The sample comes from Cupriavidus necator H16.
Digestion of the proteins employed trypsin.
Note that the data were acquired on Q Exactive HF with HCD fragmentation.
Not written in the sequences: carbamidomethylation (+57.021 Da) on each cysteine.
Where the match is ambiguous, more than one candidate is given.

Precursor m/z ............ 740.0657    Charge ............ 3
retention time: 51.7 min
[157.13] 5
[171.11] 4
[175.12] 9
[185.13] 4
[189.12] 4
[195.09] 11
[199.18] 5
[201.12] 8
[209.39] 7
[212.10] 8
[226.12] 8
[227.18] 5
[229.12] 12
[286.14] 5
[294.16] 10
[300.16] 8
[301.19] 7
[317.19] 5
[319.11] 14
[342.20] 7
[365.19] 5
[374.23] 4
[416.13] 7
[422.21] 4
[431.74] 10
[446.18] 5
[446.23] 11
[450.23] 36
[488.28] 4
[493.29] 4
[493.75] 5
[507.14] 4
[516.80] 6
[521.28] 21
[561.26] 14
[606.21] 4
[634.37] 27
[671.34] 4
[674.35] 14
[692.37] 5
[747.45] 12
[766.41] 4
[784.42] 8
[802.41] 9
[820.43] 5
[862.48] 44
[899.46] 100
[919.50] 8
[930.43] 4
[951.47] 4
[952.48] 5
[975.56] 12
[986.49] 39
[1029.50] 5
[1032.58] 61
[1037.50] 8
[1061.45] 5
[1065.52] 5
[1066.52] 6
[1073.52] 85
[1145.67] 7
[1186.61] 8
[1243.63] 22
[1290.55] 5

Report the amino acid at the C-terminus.
Arginine (R)

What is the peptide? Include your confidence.
GHVAGVLLDLGISSPQIDEAAR - near certain

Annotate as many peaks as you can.
175.12 -> y1, 317.19 -> y3, 446.23 -> y4, 561.26 -> y5, 674.35 -> y6, 802.41 -> y7, 899.46 -> y8, 450.23 -> y8^2+, 986.49 -> y9, 493.75 -> y9^2+, 1073.52 -> y10, 1186.61 -> y11, 1243.63 -> y12, 195.09 -> b2, 294.16 -> b3, 365.19 -> b4, 422.21 -> b5, 521.28 -> b6, 634.37 -> b7, 747.45 -> b8, 374.23 -> b8^2+, 862.48 -> b9, 431.74 -> b9^2+, 975.56 -> b10, 488.28 -> b10^2+, 1032.58 -> b11, 516.80 -> b11^2+, 1145.67 -> b12, 493.29 -> a6, 171.11 -> int(VA), 199.18 -> int(LL-28), 201.12 -> int(IS), 226.12 -> int(PQ), 227.18 -> int(LL), 229.12 -> int(LD), 286.14 -> int(DLG), 342.20 -> int(LLD)
Probable co-eluting peptide: ALDLNMQLEFQR, 2+, precursor 739.38. Ions: 185.13 -> b2, 300.16 -> b3, 692.37 -> y5, 820.43 -> y6, 951.47 -> y7, 1065.52 -> y8